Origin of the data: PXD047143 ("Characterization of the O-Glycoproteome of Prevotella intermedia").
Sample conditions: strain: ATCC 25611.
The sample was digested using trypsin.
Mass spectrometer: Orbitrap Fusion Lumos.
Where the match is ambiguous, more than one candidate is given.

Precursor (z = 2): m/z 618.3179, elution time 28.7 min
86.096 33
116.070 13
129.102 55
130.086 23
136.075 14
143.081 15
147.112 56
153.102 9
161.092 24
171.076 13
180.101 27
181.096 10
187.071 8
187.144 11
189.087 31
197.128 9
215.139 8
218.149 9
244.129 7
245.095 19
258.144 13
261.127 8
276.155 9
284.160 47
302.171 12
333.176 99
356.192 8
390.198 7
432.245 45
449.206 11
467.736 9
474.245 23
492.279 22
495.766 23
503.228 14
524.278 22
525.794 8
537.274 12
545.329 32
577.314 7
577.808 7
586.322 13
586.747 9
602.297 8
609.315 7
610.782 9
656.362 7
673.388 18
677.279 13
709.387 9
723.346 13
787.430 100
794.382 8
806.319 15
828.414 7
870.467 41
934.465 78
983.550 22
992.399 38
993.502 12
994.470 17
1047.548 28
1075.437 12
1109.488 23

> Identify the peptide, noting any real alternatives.
STLM(+15.99)NQLVGEK
Conf.: confident, 99%

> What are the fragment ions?
787.430 (y7); 333.176 (y3); 934.465 (y8); 147.112 (y1); 129.102 (y1-H2O); 284.160 (b3-H2O); 432.245 (y4); 870.467 (y8-CH4SO); 86.096 (imm L/I); 545.329 (y5); 189.087 (b2); 1047.548 (y9); 161.092 (a2); 130.086 (y1-NH3); 983.550 (y9-CH4SO); 524.278 (y9^2); 492.279 (y9-CH4SO^2); 673.388 (y6); 503.228 (internal LM(+15.99)NQ); 586.322 (p-CH4SO^2); 258.144 (y2-H2O); 171.076 (b2-H2O); 302.171 (b3); 449.206 (b4); 187.144 (internal TL-CO); 276.155 (y2); 197.128 (internal TL-H2O); 467.736 (y8^2); 187.071 (internal GE); 356.192 (internal NQL); 261.127 (internal LM(+15.99)); 215.139 (internal TL); 609.315 (p-H2O^2); 656.362 (y6-NH3)
Apparently also in the isolation window: KDAEAWFNEK, 2+, precursor 619.29. Ions: 244.129 (b2); 390.198 (y3); 723.346 (y5); 794.382 (y6); 1109.488 (y9)